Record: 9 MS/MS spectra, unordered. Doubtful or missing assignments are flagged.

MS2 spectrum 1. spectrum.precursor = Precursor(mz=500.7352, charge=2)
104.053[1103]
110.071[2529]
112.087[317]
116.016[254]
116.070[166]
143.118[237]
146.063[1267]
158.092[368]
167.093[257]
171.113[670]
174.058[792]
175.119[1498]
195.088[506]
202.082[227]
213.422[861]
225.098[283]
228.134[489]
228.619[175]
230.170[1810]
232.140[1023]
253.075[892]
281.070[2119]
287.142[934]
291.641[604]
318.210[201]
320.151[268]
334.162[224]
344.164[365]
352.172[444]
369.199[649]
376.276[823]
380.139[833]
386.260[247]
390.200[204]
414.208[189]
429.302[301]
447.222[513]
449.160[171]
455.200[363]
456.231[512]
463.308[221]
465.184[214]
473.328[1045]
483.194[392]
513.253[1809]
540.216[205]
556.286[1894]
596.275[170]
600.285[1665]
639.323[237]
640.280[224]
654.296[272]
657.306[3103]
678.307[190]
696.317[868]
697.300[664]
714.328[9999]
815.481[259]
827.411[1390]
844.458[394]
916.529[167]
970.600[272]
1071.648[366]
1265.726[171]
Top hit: (ac)-MLGGSGSHGR
How sure: very high
Mass error: +0.2 ppm
Precursor neutral mass: 999.456 Da
What each peak is:
immonium M	104.053
immonium H	110.071
immonium R-NH3	112.087
internal-LG-CO	143.118
a1+	146.063
y1-NH3+	158.092
internal-HG-CO	167.093
internal-LG	171.113
b1+	174.058
y1+	175.119
internal-HG	195.088
internal-GGS	202.082
internal-SH	225.098
internal-LGG	228.134
y2+	232.140
b2+	287.142
y6-H2O++	291.641
y7-H2O++	320.151
b3+	344.164
y3-NH3+	352.172
y3+	369.199
y9++	414.208
y4+	456.231
y5+	513.253
y6+	600.285
y7-NH3+	640.280
y7+	657.306
y8-H2O+	696.317
y8-NH3+	697.300
y8+	714.328
y9+	827.411

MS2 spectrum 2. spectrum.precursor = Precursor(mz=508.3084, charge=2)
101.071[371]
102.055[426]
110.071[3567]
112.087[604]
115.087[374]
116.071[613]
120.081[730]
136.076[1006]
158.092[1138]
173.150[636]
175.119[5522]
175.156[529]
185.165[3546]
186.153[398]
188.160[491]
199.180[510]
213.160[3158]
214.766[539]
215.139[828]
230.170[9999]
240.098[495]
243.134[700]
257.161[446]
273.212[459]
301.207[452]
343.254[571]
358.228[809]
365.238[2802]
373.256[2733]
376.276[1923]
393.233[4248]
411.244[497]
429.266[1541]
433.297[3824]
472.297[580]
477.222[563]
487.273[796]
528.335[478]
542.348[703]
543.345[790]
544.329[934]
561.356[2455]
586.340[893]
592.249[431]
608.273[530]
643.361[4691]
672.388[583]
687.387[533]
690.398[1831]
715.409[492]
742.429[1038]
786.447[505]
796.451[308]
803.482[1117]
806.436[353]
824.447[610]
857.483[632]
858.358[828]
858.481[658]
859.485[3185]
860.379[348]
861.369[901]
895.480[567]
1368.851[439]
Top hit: (tmt)-AGAVDVVR
How sure: high
Mass error: -0.2 ppm
Precursor neutral mass: 1014.602 Da
What each peak is:
immonium R-NH3	112.087
y1-NH3+	158.092
y1+	175.119
whole tag	230.170
y2-NH3+	257.161
a1+	273.212
b1+	301.207
b2+	358.228
y3+	373.256
b3+	429.266
b4+	528.335
b5+	643.361
y7+	715.409
b6+	742.429

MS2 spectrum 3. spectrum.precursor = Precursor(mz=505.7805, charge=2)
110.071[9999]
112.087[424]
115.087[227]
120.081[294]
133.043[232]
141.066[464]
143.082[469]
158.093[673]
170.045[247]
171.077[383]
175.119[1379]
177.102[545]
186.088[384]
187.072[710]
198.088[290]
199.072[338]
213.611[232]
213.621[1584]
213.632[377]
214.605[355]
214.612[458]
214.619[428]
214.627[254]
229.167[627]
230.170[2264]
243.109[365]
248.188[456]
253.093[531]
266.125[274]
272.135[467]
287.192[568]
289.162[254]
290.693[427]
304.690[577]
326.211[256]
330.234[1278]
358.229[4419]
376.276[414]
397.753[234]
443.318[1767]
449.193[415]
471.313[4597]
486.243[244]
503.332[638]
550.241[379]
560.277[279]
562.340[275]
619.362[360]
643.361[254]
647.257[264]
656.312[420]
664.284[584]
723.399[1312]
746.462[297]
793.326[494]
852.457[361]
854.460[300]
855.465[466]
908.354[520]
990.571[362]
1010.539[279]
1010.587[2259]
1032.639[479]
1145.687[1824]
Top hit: no confident match
Precursor neutral mass: 1009.546 Da

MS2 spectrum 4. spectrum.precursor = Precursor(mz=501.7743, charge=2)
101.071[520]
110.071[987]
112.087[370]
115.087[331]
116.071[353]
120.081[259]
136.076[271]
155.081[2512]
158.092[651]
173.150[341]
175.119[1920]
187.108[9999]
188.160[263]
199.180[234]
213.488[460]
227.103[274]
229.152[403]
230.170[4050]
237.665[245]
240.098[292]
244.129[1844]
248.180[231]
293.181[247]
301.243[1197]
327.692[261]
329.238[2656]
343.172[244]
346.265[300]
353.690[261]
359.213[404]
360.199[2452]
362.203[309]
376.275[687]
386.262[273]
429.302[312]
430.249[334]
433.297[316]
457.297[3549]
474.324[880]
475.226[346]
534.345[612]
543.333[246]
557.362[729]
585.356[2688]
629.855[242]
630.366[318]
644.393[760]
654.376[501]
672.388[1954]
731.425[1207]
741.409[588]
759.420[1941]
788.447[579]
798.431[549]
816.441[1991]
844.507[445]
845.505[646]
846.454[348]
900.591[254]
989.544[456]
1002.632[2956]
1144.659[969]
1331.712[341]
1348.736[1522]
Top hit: (tmt)-VQQSSGPA
How sure: moderate
Precursor neutral mass: 1001.534 Da
What each peak is:
immonium Q	101.071
internal-GP	155.081
y2+	187.108
whole tag	230.170
y3+	244.129
a1+	301.243
b1+	329.238
a2+	429.302
b2+	457.297
a3+	557.362
b3+	585.356
a4+	644.393
b4-H2O+	654.376
b4+	672.388
a5+	731.425
b5-H2O+	741.409
b5+	759.420
a6+	788.447
b6-H2O+	798.431
b6+	816.441

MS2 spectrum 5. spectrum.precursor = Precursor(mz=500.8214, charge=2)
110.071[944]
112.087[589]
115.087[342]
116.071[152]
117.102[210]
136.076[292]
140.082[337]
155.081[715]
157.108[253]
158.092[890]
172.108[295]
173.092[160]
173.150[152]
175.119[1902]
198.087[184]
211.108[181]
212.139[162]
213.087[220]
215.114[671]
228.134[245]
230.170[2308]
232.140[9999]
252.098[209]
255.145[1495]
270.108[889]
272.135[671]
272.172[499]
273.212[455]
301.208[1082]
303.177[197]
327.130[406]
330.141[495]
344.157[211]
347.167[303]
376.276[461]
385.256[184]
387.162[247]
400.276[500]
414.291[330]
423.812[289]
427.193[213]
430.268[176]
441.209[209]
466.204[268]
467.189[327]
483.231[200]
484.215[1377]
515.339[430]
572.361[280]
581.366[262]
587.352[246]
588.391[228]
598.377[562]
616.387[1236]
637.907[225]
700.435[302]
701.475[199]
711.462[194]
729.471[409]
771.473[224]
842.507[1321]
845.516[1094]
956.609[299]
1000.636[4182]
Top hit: (tmt)-AITTLPR
How sure: high
Mass error: +0.3 ppm
Precursor neutral mass: 999.628 Da
What each peak is:
immonium R-NH3	112.087
y1-H2O+	157.108
y1-NH3+	158.092
y1+	175.119
whole tag	230.170
y2-NH3+	255.145
y2+	272.172
a1+	273.212
b1+	301.208
y3+	385.256
b2+	414.291
b3+	515.339
y5+	587.352
a4+	588.391
b4-H2O+	598.377
b4+	616.387
y6+	700.435
a5+	701.475
b5-H2O+	711.462
b5+	729.471
precursor+	1000.636

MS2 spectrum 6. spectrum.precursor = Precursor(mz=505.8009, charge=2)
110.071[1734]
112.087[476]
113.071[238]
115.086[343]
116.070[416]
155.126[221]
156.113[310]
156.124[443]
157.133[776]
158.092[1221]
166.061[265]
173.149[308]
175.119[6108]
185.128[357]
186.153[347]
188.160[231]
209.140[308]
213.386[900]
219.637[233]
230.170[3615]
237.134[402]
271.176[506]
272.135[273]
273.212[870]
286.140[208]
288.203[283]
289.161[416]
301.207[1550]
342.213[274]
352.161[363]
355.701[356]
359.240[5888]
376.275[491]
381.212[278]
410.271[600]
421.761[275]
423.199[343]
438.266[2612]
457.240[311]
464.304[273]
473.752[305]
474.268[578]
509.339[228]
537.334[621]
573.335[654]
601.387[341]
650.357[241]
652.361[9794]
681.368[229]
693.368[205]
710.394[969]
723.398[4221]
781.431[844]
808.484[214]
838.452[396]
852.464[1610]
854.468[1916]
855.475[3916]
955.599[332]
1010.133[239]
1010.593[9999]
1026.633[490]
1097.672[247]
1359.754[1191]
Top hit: (tmt)-AHVDALR
How sure: high
Mass error: +0.1 ppm
Precursor neutral mass: 1009.587 Da
What each peak is:
immonium H	110.071
immonium R-NH3	112.087
internal-AL-CO	157.133
y1-NH3+	158.092
y1+	175.119
internal-AL	185.128
internal-HV-CO	209.140
whole tag	230.170
internal-HV	237.134
y2-NH3+	271.176
a1+	273.212
internal-VDA	286.140
y2+	288.203
b1+	301.207
y3-NH3+	342.213
internal-HVD	352.161
y6++	355.701
y3+	359.240
a2+	410.271
internal-HVDA	423.199
b2+	438.266
y4-NH3+	457.240
y4+	474.268
a3+	509.339
b3+	537.334
y5+	573.335
b4+	652.361
y6-NH3+	693.368
y6+	710.394
b5+	723.398
precursor+	1010.593

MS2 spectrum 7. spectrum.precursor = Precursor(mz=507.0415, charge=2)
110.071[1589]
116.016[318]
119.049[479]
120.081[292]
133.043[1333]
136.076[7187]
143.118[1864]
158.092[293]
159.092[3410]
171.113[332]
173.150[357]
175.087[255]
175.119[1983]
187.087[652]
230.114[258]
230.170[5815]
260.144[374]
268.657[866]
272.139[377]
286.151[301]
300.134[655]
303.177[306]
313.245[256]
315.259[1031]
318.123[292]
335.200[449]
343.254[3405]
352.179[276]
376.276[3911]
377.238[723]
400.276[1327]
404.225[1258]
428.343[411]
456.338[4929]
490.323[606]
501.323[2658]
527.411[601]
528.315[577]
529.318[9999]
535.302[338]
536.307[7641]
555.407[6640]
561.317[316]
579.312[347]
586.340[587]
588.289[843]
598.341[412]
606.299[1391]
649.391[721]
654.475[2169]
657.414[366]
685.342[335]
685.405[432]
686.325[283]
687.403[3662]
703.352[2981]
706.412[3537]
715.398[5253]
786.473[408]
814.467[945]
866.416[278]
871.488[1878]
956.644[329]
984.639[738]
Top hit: unidentified
Precursor neutral mass: 1012.068 Da

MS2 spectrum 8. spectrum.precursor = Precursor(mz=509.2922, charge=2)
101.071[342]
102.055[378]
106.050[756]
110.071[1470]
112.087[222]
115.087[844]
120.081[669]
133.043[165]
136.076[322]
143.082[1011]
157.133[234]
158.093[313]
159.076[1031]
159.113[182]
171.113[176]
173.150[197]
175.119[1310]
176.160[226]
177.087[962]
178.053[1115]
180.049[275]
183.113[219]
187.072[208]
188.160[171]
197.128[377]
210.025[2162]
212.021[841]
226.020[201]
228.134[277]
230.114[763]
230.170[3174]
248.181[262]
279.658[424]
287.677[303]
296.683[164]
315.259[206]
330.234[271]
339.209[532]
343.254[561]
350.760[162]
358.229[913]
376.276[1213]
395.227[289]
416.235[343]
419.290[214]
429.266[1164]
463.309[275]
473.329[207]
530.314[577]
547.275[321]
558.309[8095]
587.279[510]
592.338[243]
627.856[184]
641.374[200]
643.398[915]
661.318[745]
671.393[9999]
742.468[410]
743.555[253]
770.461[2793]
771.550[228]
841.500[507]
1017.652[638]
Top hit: (tmt)-QAELVAAS
How sure: high
Mass error: -0.7 ppm
Precursor neutral mass: 1016.570 Da
What each peak is:
immonium Q	101.071
immonium E	102.055
y1+	106.050
internal-AA-CO	115.087
internal-AA	143.082
y2-H2O+	159.076
internal-VA	171.113
y2+	177.087
y3-H2O+	230.114
whole tag	230.170
a1+	330.234
b1+	358.229
b2+	429.266
a3+	530.314
b3+	558.309
a4+	643.398
b4+	671.393
a5+	742.468
b5+	770.461
b6+	841.500

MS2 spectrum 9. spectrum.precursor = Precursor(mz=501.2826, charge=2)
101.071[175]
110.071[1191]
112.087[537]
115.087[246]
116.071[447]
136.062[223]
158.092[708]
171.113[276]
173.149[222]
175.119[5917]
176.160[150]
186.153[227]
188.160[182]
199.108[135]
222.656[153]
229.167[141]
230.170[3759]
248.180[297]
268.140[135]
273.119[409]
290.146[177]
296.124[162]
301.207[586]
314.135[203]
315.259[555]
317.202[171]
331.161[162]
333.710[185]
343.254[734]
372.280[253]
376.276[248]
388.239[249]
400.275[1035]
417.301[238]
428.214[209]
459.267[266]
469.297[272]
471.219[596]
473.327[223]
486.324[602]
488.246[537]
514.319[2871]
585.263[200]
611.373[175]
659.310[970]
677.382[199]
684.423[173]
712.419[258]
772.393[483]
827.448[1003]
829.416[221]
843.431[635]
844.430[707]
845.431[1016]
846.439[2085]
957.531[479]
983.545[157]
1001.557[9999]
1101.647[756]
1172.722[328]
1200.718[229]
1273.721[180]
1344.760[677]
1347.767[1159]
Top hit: (tmt)-LGNPTDR
How sure: moderate
Precursor neutral mass: 1000.551 Da
What each peak is:
immonium R-NH3	112.087
y1-NH3+	158.092
y1+	175.119
whole tag	230.170
y2-NH3+	273.119
y2+	290.146
internal-PTD-H2O	296.124
internal-PTD	314.135
a1+	315.259
b1+	343.254
a2+	372.280
b2+	400.275
y4-NH3+	471.219
a3+	486.324
y4+	488.246
b3+	514.319
y5-NH3+	585.263
b4+	611.373
y6+	659.310
a5+	684.423
b5+	712.419
b6+	827.448
precursor+	1001.557

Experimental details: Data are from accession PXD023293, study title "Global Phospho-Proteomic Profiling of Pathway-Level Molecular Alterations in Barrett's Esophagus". Source organism: Homo sapiens. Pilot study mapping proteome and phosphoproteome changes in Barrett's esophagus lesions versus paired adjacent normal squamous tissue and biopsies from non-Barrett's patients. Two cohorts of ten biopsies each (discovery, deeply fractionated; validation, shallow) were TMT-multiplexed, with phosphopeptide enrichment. Conditions of this sample: material: esophageal biopsy; multiplexed: Barrett's esophagus, paired adjacent normal and non-Barrett's control biopsies. Proteolytic enzyme: trypsin. MS instrument: Q Exactive HF-X. Note that fragments of known charge are reported as if singly charged.